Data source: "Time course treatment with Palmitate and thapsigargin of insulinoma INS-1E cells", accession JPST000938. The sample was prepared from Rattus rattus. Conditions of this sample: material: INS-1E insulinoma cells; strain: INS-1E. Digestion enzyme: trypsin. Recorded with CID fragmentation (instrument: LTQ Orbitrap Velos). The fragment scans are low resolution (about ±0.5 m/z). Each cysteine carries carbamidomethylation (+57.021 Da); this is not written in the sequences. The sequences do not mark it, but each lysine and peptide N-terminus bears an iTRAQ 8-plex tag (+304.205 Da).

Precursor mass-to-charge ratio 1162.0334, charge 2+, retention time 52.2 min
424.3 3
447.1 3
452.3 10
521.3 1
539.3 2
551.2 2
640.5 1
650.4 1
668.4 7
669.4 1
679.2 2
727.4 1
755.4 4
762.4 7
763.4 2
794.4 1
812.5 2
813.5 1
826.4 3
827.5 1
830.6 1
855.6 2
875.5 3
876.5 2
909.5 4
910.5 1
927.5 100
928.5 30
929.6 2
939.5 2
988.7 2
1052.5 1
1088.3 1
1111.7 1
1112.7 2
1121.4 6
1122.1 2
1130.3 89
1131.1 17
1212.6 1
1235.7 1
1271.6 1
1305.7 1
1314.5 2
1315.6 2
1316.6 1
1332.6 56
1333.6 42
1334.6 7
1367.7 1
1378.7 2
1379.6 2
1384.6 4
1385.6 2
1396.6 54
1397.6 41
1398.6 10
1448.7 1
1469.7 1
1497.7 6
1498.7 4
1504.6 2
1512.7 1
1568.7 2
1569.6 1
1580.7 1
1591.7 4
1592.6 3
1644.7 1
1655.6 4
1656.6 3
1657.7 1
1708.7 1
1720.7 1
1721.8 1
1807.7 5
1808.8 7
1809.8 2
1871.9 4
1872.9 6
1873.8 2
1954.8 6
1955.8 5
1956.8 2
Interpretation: FSESGDPSCLIM[+15.9949]QSW[+31.9898]AR (0.85); other (0.15)
Modifications: oxidation on M12 and dioxidation on W15
Chemical formula: C91[13C]7H151N26[15N]O34S2
Calculated mass: 2322.0563 Da
Mass error: -1.8 ppm
Intensity explained: 47%
Bonds covered: 9 of 16
Observed mass: 2322.052 Da
Peak labels:
ion	m/z
b6	927.5
y11	1396.6
y11 isotope	1397.6
b6 isotope	928.5
b1	452.3
b3	668.4
b11	1497.7
y14	1655.6
b11 isotope	1498.7
y16	1871.9
b6-H2O	909.5
b10	1384.6
b4	755.4
y6	826.4
a1	424.3
y14 isotope	1656.6
y3-NH3	447.1
b2	539.3
y5	679.2
y11-NH3	1379.6
b10 isotope	1385.6
y11-H2O	1378.7
y4	551.2
y6 isotope	827.5
b3 isotope	669.4
b6-H2O isotope	910.5